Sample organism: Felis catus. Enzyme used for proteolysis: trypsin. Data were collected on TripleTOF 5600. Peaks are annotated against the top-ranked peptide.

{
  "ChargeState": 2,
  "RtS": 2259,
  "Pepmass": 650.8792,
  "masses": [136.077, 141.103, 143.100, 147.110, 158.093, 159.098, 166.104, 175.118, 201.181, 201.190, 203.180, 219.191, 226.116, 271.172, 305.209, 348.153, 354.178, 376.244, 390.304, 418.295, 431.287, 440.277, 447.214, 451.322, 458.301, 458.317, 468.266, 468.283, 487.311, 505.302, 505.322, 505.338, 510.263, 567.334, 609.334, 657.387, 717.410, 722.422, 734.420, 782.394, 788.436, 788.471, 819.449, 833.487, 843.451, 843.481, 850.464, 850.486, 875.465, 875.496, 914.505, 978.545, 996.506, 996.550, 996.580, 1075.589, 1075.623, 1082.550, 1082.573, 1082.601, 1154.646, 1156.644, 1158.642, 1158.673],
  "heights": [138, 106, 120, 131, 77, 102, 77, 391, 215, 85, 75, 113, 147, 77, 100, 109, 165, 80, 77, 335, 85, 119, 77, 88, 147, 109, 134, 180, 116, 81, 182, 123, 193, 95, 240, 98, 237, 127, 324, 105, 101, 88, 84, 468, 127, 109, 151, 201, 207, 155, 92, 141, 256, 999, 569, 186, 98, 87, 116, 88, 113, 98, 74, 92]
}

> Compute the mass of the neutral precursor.
1299.744 Da, found by subtracting 1.00728 from the m/z and multiplying the difference by 2.

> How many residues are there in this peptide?
8 residues in total.

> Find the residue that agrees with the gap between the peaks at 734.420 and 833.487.
The interval measures 99.067 and matches valine (V), residue mass 99.068.

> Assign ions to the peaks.
175.12 → y1 +R
458.30 → y4 +AVI
734.42 → y6 +FE
833.49 → y7 +V
468.28 → b1 +(itraq8)-Y
567.33 → b2 +V
843.45 → b4 +FE
914.51 → b5 +A
158.09 → y1-NH3
271.17 → y2-NH3
440.28 → a1
348.15 → int FEA
136.08 → immonium Y

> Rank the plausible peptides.
#1 (itraq8)-YVFEAVIR, probability 0.99

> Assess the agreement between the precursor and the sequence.
That is an error of -4.2 ppm, since the calculated m/z is 650.8820.

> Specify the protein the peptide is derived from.
BTB domain-containing protein (GAN, A0ABI7WRW2), residues 194 to 201.

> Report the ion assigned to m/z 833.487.
The ion at m/z 833.487 is y7, corresponding to the last 7 residues (VFEAVIR), charge 1+.

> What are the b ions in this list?
b1, b2, b4 and b5.